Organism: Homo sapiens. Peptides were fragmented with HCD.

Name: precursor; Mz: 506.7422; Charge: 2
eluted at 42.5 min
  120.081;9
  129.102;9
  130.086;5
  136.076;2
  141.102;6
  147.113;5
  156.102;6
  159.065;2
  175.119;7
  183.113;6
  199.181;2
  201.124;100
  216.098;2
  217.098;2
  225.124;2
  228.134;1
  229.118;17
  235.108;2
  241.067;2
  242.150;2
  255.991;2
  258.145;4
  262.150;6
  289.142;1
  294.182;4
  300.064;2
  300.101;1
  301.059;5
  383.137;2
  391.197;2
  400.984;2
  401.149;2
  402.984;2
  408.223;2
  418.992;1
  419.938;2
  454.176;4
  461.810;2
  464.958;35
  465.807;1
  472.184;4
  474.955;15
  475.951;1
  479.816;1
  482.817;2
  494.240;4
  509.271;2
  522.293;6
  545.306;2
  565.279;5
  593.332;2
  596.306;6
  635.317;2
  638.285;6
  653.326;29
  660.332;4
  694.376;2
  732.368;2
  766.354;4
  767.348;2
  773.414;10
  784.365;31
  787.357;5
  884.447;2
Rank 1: DIMGSTNFK - 99%
Elemental formula: C43H69N11O15S
Calculated mass: 1011.4695 Da
Precursor mass error: +0.3 ppm
Explained intensity: 55%
Source protein: Matrix extracellular phosphoglycoprotein (MEPE, Q9NQ76)
Precursor neutral mass: 1011.470 Da
Residues whose order the peaks leave open: D1-I2
Fragment matches: 120.08 -> Imm-F, 129.10 -> y1-H2O, 130.09 -> y1-NH3, 147.11 -> y1, 201.12 -> a2, 216.10 -> int. TN, 229.12 -> b2, 294.18 -> y2, 391.20 -> y3-NH3, 408.22 -> y3, 509.27 -> y4, 596.31 -> y5, 635.32 -> y6-H2O, 653.33 -> y6, 766.35 -> y7-H2O, 784.37 -> y7